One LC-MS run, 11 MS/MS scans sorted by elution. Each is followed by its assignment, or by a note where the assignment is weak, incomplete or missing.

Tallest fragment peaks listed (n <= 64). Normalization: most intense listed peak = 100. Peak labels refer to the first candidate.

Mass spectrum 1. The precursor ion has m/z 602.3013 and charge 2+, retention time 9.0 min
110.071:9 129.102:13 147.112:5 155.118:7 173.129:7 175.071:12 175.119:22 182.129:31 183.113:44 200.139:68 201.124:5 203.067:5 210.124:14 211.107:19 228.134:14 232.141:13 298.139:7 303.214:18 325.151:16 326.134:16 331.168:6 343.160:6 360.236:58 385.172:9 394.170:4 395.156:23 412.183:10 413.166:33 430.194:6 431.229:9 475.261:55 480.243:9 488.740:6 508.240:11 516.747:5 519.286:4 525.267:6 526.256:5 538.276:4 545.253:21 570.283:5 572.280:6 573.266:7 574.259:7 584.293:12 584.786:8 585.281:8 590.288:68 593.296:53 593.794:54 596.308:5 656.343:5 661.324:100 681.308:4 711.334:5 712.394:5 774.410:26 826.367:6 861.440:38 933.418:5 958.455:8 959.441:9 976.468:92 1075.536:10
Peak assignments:
mz,ion
175.119,y1 +R
232.141,y2 +G
360.236,y3 +K
475.261,y4 +D
590.288,y5 +N(+0.98)
661.324,y6 +A
331.168,y6^2
774.410,y7 +L
861.440,y8 +S
431.229,y8^2
976.468,y9 +D
488.740,y9^2
1075.536,y10 +V
538.276,y10^2
228.134,b2 +QV
343.160,b3 +D
430.194,b4 +S
572.280,y5-H2O
573.266,y5-NH3
958.455,y9-H2O
959.441,y9-NH3
210.124,b2-H2O
211.107,b2-NH3
325.151,b3-H2O
326.134,b3-NH3
412.183,b4-H2O
413.166,b4-NH3
525.267,b5-H2O
526.256,b5-NH3
596.308,b6-H2O
711.334,b7-H2O
826.367,b8-H2O
200.139,a2
593.296,p-H2O^2
593.794,p-NH3^2
173.129,SL-CO internal
175.071,DS-CO internal
183.113,SL-H2O internal
201.124,SL internal
203.067,DS internal
Candidate: QVDSLAN(+0.98)DKGR
Probability: 0.99
Mods: deamidation on N7; Calculated mass: 1202.5891 Da; Backbone bonds with an ion: 10 of 10; Protein match: KRT4 protein (KRT4, A4IFP2); Order not fixed by the main ion series: none

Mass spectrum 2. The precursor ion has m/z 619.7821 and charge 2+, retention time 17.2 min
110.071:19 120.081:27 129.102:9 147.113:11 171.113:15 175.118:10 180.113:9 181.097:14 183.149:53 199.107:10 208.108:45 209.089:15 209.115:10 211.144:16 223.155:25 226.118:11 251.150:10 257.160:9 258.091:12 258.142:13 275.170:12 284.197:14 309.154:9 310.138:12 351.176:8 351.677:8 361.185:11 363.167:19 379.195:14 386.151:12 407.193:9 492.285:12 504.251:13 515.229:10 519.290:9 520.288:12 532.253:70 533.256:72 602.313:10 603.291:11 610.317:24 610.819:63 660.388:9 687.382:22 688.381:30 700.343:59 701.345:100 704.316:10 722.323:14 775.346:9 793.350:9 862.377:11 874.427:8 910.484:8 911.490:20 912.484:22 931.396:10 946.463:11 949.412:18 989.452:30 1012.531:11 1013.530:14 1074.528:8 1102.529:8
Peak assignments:
mz,ion
175.118,y1 +R
504.251,y6
722.323,y8 +SM
862.377,y10 +S(-18.01)A
949.412,y11 +S
704.316,y8-H2O
775.346,y9-H2O
931.396,y11-H2O
120.081,F immonium
Candidate: AAFSS(-18.01)ASMSGGAGR
Probability: 0.30
Other candidates: AAFS(-18.01)SASMSGGAGR - 0.05; another sequence or form - 0.65
These differ only in where the modification sits.

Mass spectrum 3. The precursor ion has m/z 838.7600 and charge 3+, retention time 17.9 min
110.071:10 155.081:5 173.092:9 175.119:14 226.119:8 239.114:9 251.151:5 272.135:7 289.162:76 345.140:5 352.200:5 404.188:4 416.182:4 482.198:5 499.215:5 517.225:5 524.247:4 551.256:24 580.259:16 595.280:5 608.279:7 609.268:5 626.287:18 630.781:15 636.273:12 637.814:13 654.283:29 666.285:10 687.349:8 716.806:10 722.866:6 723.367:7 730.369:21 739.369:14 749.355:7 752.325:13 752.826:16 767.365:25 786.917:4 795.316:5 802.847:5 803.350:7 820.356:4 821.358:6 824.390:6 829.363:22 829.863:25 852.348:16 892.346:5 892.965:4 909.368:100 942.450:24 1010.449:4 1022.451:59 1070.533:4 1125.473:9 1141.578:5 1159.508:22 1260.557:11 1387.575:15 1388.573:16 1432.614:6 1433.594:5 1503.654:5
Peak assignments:
mz,ion
175.119,y1 +R
730.369,y6
942.450,y8 +PD
1070.533,y9 +K
1141.578,y10 +A
637.814,b13^2
687.349,b14^2 +V
722.866,b15^2 +A
786.917,b16^2 +K
892.965,b18^2 +PD
110.071,H immonium
723.367,b15^2+i
Candidate: RAPELGHGVEGGNVAKPDPEVTER
Probability: 0.90
Mods: none; Calculated mass: 2513.2623 Da; Backbone bonds with an ion: 6 of 23; Protein match: Hemopexin (HPX, Q3SZV7); Order not fixed by the main ion series: R1-N13, P17-D18, P19-E23

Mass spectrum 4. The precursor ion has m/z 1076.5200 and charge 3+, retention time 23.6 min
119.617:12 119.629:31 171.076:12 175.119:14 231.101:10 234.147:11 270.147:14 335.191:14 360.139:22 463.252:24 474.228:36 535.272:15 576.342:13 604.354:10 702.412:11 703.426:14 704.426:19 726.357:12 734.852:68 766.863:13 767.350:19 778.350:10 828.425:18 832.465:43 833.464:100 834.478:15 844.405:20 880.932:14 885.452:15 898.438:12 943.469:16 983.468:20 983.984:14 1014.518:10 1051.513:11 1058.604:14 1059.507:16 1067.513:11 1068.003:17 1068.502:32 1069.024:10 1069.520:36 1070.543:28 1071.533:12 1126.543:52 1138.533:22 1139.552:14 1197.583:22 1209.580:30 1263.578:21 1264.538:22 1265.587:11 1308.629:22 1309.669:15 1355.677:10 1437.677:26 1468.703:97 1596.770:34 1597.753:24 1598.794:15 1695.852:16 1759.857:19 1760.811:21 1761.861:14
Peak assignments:
mz,ion
175.119,y1 +R
474.228,y4 +P(+15.99)GE
828.425,y8
885.452,y9 +G
1069.520,y11 +PS
535.272,y11^2
1126.543,y12 +G
1197.583,y13 +A
1355.677,y15 +GT
1468.703,y16 +P(+15.99)
734.852,y16^2
1596.770,y18 +GA
1695.852,y19 +V
778.350,b9
1263.578,b14
766.863,b17^2 +P(+15.99)GV
1759.857,b20 +VGA
1051.513,b24^2
726.357,y16-NH3^2
1067.513,y24-NH3^2
1059.507,b12-H2O
270.147,P(+15.99)GV internal
Candidate: GPSGPP(+15.99)GPDGNKGEP(+15.99)GVVGAP(+15.99)GTAGPSGPSGLP(+15.99)GER
Probability: 0.20
Other candidates: GP(+15.99)SGPPGPDGNKGEP(+15.99)GVVGAP(+15.99)GTAGPSGPSGLP(+15.99)GER - 0.10; another sequence or form - 0.70
These differ only in where the modification sits.

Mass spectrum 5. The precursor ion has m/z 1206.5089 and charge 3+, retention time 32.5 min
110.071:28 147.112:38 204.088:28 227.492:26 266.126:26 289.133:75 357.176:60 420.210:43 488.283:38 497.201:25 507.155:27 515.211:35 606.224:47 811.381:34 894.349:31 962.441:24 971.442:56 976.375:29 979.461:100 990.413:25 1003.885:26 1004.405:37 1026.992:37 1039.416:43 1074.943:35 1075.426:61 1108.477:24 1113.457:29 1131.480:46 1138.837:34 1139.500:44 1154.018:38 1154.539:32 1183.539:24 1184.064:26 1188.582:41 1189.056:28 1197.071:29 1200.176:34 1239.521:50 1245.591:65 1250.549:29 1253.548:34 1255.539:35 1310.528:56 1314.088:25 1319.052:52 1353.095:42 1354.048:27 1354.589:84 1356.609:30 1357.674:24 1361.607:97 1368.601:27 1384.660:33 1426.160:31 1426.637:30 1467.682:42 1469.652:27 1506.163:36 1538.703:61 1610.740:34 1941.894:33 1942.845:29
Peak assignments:
mz,ion
147.112,y1 +K
488.283,y4 +NQV
811.381,y6 +C(+57.02)Y
979.461,y8 +PA
1139.500,y9 +C(+57.02)
1253.548,y10 +N
1354.589,y11 +T
1467.682,y12 +L
1538.703,y13 +A
1361.607,y24^2
507.155,b5
606.224,b6 +V
894.349,b8 +C(+57.02)K
1310.528,b12
1003.885,b18^2
1039.416,b19^2 +A
1074.943,b20^2 +A
1131.480,b21^2 +L
1319.052,b24^2 +TNC(+57.02)
962.441,y8-NH3
1353.095,y24-NH3^2
1200.176,p-NH3^3
289.133,C(+57.02)K internal
110.071,H immonium
Candidate: SDGSC(+57.02)VC(+57.02)KPGFDGLNC(+57.02)DHAALTNC(+57.02)PAC(+57.02)YNQVK isolated at M+2
Probability: 0.90
Mods: carbamidomethylation on C5, carbamidomethylation on C7, carbamidomethylation on C16, carbamidomethylation on C24 and carbamidomethylation on C27; Calculated mass: 3614.5105 Da; Backbone bonds with an ion: 14 of 31; Protein match: Laminin subunit gamma-2 (LAMC2, A0AAA9ST58); Order not fixed by the main ion series: S1-C5, C7-K8, P9-D12, G13-H18, P25-A26, C27-Y28, N29-V31

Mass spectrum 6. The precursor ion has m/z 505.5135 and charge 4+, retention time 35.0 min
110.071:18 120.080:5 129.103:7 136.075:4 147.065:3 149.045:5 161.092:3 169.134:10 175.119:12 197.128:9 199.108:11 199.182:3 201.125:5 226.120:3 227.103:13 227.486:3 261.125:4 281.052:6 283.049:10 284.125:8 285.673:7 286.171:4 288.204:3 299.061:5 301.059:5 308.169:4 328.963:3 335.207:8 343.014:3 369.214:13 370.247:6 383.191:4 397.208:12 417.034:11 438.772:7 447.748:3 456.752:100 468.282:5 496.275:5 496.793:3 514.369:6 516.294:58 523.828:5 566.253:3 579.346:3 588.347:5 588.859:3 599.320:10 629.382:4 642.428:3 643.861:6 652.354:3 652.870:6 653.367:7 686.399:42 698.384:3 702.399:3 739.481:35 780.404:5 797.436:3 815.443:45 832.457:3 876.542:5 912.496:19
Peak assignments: -
Candidate: no confident match

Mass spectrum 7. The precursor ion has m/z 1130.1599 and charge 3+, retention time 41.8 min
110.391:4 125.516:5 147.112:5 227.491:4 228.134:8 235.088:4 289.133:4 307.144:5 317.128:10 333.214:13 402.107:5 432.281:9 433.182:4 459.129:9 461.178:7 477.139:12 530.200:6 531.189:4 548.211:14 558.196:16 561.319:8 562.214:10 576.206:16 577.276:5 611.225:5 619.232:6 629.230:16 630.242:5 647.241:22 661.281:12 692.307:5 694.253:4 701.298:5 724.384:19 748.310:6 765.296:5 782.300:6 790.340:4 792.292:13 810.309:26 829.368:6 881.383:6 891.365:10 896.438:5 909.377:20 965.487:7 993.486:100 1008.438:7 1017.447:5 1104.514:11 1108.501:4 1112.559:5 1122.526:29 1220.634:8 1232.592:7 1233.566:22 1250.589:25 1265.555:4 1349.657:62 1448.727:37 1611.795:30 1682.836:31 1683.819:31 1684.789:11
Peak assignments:
mz,ion
147.112,y1 +K
307.144,y2 +C(+57.02)
577.276,y5 +GVN
692.307,y6 +D
228.134,b2 +IN
289.133,y2-H2O
Candidate: INQTDTKPVQMMNMEATFC(+57.02)M(+15.99)GHIDGVNC(+57.02)K isolated at M+2
Probability: 0.15
Other candidates: INQTDTKPVQM(+15.99)MN(+0.98)MEATFC(+57.02)MGHIDGVNC(+57.02)K isolated at M+1 - 0.10; INQTDTKPVQM(+15.99)MNMEATFC(+57.02)MGHIDGVNC(+57.02)K isolated at M+2 - 0.10; INQTDTKPVQMM(+15.99)NMEATFC(+57.02)MGHIDGVNC(+57.02)K isolated at M+2 - 0.05; another sequence or form - 0.60

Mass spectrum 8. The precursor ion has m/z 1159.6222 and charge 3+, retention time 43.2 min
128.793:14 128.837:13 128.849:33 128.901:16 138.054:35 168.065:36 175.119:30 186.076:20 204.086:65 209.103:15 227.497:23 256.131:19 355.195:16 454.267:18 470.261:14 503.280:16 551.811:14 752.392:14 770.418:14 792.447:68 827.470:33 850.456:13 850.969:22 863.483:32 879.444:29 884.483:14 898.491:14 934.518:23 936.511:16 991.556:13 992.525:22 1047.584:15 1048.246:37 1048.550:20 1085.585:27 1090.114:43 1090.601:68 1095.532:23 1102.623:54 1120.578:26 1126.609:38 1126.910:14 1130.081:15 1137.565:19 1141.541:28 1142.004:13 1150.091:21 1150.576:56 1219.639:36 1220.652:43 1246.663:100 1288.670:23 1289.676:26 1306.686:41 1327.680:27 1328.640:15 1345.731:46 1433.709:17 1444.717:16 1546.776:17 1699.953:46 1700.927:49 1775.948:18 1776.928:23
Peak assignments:
mz,ion
175.119,y1 +R
792.447,y7
863.483,y8 +A
934.518,y9 +A
503.280,y10^2 +A
1102.623,y11 +P
551.811,y11^2
1246.663,y13 +SG
1345.731,y14 +V
1699.953,y18
850.456,y18^2
209.103,b2 +AH
879.444,b9
992.525,b10 +L
1120.578,b12 +GA
1219.639,b13 +V
1306.686,b14 +S
1775.948,b19
1085.585,y11-NH3
1288.670,b14-H2O
1150.091,b25-NH3^2
256.131,SPA internal
355.195,AVSP internal
454.267,PTGVV internal
470.261,PGTLT internal
1220.652,b13+i
1289.676,b14-H2O+i
Candidate: AHSSPASLQLGAVSPGTLTPTGVVSGPAAAPAAQHLR isolated at M+2
Probability: 0.90
Mods: none; Calculated mass: 3473.8379 Da; Backbone bonds with an ion: 15 of 36; Protein match: Transcriptional coactivator YAP1 (YAP1, F1MK73); Order not fixed by the main ion series: A1-H2, S3-Q9, G11-A12, P15-T19, P20-V23, S25-G26, P31-L36

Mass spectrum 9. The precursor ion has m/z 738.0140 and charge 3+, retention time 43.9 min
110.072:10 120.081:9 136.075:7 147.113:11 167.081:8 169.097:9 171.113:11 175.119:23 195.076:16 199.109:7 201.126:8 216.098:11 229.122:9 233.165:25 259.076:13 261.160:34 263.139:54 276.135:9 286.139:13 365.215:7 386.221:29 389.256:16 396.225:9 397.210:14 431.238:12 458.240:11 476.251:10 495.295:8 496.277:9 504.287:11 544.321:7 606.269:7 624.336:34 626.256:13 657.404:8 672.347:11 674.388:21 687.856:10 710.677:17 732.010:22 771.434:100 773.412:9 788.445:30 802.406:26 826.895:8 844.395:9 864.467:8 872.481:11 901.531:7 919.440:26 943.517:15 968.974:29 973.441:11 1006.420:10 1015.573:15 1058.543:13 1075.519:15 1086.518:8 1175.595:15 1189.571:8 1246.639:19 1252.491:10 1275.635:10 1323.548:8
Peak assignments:
mz,ion
175.119,y1 +R
389.256,y3 +LT
674.388,y6 +GID
771.434,y7 +P
386.221,y7^2
872.481,y8 +T
943.517,y9 +A
1058.543,y10 +D
1189.571,y11 +M
826.895,y15^2
919.440,y17^2 +GQ
968.974,y18^2 +V
259.076,b2-NH3
1006.420,b9-NH3
1252.491,b11-NH3
1323.548,b12-NH3
732.010,p-H2O^3
286.139,GID internal
496.277,PGIDL internal
Candidate: QM(+15.99)VGQVNVEMDATPGIDLTR with a sodium ion in place of a proton (+21.982 Da) (unlocalised)
Probability: 0.90
Protein match: IF rod domain-containing protein (KRT13, A0A3Q1LJB2)

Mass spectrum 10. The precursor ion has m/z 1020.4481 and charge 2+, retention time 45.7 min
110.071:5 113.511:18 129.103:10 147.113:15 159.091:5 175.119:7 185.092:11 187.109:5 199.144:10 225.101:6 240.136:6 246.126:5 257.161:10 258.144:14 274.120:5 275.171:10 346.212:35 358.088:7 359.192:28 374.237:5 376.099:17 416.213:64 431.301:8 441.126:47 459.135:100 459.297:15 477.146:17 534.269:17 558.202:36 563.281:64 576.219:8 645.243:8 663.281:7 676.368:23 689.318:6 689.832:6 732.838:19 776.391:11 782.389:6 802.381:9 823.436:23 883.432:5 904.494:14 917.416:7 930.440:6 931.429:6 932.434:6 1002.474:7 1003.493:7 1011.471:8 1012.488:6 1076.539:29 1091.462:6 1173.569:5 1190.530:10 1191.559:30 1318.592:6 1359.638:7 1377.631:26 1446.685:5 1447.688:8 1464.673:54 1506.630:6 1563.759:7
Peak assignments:
mz,ion
147.113,y1 +K
275.171,y2 +Q
374.237,y3 +V
534.269,y4 +C(+57.02)
776.391,y6 +LE
904.494,y7 +K
1076.539,y9 +GD
1191.559,y10 +D
1377.631,y11 +W
689.318,y11^2
1464.673,y12 +S
732.838,y12^2
1563.759,y13 +V
782.389,y13^2
883.432,y15^2 +TT
376.099,b3 +C(+39.99)MT
477.146,b4 +T
576.219,b5 +V
1506.630,b13
129.103,y1-H2O
257.161,y2-H2O
258.144,y2-NH3
1002.474,y8-NH3
1173.569,y10-H2O
1359.638,y11-H2O
1446.685,y12-H2O
358.088,b3-H2O
459.135,b4-H2O
558.202,b5-H2O
645.243,b6-H2O
187.109,VS internal
246.126,SW-CO internal
274.120,SW internal
159.091,W immonium
1447.688,y12-H2O+i
Candidate: C(+39.99)MTTVSWDGDKLEC(+57.02)VQK
Probability: 0.75
Other candidates: another sequence or form - 0.25

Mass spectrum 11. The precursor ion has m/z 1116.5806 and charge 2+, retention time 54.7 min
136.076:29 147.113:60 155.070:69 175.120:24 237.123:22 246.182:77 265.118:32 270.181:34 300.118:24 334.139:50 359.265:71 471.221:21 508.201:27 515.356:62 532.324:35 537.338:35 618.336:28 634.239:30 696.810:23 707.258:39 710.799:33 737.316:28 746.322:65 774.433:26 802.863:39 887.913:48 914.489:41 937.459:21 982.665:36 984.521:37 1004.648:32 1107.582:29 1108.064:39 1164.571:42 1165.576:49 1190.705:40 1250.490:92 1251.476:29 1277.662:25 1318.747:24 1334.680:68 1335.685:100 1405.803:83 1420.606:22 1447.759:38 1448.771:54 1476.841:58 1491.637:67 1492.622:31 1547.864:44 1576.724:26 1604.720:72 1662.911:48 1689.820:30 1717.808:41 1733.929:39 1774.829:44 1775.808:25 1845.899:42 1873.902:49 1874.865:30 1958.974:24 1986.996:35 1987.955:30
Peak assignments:
mz,ion
147.113,y1 +K
246.182,y2 +V
359.265,y3 +L
515.356,y5 +GV
982.665,y10
1190.705,y12 +AD(+21.98)
1405.803,y14 +SQ
1476.841,y15 +A
1547.864,y16 +A
774.433,y16^2
1662.911,y17 +D
1733.929,y18 +A
984.521,y20^2 +SF
265.118,b2 +YT
1250.490,b12
1420.606,b14 +GL
1491.637,b15 +A
1604.720,b16 +L
1717.808,b17 +I
1774.829,b18 +G
1873.902,b19 +V
1986.996,b20 +L
334.139,b3-H2O
237.123,a2
1576.724,a16
1689.820,a17
1845.899,a19
1958.974,a20
1107.582,p-H2O^2
1108.064,p-NH3^2
270.181,IGV internal
136.076,Y immonium
Candidate: YTSFADAASQADGLALIGVLVK with a sodium ion in place of a proton (+21.982 Da) (unlocalised)
Probability: 0.90
Protein match: Carbonic anhydrase (LOC100847874, A0A0A0MP99)

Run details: The biological source of the sample is Bos taurus. Experimental condition: strain: Holstein; material: rumen epithelium. Digestion: trypsin. The mass spectrometer used was Q Exactive HF, with HCD as the fragmentation method.